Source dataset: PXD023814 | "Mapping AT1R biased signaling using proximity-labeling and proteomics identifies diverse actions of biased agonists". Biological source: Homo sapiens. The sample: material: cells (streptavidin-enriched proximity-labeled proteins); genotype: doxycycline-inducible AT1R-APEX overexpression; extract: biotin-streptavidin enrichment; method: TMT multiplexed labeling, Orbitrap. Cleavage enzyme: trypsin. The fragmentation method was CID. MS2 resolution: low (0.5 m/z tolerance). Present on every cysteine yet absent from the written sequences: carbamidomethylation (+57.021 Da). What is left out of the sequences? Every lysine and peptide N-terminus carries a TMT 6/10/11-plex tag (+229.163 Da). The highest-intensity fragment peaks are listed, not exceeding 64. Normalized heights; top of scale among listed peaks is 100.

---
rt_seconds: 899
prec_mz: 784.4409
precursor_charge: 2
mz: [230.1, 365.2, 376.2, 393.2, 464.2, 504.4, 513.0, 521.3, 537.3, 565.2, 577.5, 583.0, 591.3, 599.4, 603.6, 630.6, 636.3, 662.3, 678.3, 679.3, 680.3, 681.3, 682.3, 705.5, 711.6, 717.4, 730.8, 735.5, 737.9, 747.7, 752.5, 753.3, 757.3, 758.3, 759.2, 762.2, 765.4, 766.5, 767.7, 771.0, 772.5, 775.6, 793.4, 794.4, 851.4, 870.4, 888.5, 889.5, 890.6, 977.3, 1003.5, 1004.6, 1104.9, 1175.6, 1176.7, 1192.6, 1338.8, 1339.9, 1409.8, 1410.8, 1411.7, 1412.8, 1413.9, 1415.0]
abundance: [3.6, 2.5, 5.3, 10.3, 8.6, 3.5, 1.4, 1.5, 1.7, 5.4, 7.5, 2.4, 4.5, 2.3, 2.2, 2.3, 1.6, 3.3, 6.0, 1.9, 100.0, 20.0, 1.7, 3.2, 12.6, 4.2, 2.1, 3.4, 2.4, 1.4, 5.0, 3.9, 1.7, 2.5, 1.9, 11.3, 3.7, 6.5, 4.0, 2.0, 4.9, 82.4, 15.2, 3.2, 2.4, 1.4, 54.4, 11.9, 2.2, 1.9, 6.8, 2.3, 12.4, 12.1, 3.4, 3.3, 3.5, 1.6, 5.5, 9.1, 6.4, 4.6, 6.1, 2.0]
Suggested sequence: YATDIPSSQK (high)
Molecular formula: C64[13C]8H116N14[15N]2O22 | Calculated monoisotopic mass: 1566.8659 Da | Backbone bonds with an ion: 9 of 9 | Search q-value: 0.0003 | Organism: Homo sapiens | Measured neutral mass: 1566.867 Da | Stretches of unproven order: none
Annotation: {"a1": 365.2, "y1": 376.2, "b1": 393.2, "b2": 464.2, "y2": 504.4, "a3": 537.3, "b3": 565.2, "y3": 591.3, "b4-H2O": 662.3, "y4": 678.3, "y4 isotope": 679.3, "b4": 680.3, "b4 isotope": 681.3, "y5-NH3": 758.3, "a5": 765.4, "precursor-H2O++": 775.6, "b5": 793.4, "b5 isotope": 794.4, "y6": 888.5, "y6 isotope": 889.5, "y7": 1003.5, "y7 isotope": 1004.6, "y9": 1175.6, "y9 isotope": 1176.7, "b9": 1192.6}